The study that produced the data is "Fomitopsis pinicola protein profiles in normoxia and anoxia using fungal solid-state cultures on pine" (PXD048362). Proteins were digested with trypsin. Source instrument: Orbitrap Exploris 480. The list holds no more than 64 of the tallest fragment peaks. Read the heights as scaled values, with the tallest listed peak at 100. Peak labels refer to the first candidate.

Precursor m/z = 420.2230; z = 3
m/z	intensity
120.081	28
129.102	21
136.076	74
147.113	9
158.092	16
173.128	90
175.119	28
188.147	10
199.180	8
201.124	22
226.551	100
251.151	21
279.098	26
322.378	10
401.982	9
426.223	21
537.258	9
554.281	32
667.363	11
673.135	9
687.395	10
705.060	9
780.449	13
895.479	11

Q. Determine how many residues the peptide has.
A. Peptide length = 11 residues.

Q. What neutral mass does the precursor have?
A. In daltons, 1257.647, from (m/z − 1.00728) × 3.

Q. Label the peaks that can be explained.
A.
  175.119 y1
  426.223 y4
  554.281 y5
  667.363 y6
  780.449 y7
  895.479 y8
  201.124 b2
  158.092 y1-NH3
  537.258 y5-NH3
  173.128 a2
  279.098 internal-YD
  136.076 imm Y

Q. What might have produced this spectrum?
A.
- TVYDLIQGHGR 0.99

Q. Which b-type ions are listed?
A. b2.

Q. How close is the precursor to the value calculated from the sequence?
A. Calculated m/z 420.2228 implies an error of +0.5 ppm.

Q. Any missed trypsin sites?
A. No missed sites.

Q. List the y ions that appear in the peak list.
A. y1, y4, y5, y6, y7 and y8.